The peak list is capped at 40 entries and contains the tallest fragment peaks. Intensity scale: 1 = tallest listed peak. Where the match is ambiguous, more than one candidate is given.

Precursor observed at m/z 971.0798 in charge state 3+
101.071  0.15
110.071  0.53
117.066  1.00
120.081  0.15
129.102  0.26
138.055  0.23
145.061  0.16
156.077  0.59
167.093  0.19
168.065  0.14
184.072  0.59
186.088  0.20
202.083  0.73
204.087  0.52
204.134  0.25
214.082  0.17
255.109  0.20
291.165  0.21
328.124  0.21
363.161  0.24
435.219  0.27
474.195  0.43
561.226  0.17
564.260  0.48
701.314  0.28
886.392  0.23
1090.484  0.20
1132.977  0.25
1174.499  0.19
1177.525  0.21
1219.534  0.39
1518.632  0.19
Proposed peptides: {"[+57.0215]-SGSGQSSGFGQHGSGSGQSSGFGQHESGSGK": 0.40}
Matched peaks:
101.071  0.15 [imm. Q]
110.071  0.53 [imm. H]
117.066  1.00 [a1]
120.081  0.15 [imm. F]
129.102  0.26 [y1-H2O]
138.055  0.23 [n/a]
145.061  0.16 [b1]
156.077  0.59 [n/a]
167.093  0.19 [n/a]
168.065  0.14 [n/a]
184.072  0.59 [b2-H2O]
186.088  0.20 [int GQ]
202.083  0.73 [b2]
204.087  0.52 [n/a]
204.134  0.25 [y2]
214.082  0.17 [n/a]
255.109  0.20 [n/a]
291.165  0.21 [y3]
328.124  0.21 [b4-H2O]
363.161  0.24 [n/a]
435.219  0.27 [y5]
474.195  0.43 [b5]
561.226  0.17 [b6]
564.260  0.48 [y6]
701.314  0.28 [y7]
886.392  0.23 [y9]
1090.484  0.20 [y11]
1132.977  0.25 [n/a]
1174.499  0.19 [b12]
1177.525  0.21 [y12]
1219.534  0.39 [y26²⁺]
1518.632  0.19 [n/a]

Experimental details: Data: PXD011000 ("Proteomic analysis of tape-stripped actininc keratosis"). organism=Homo sapiens. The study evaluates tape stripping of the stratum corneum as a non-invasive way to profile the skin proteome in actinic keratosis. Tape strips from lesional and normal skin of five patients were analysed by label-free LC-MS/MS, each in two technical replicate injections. Experimental condition: material: skin stratum corneum (tape strip); clinical group: normal skin. Proteins were subjected to digestion with trypsin. Instrument used: Q Exactive. Fragmentation used: HCD.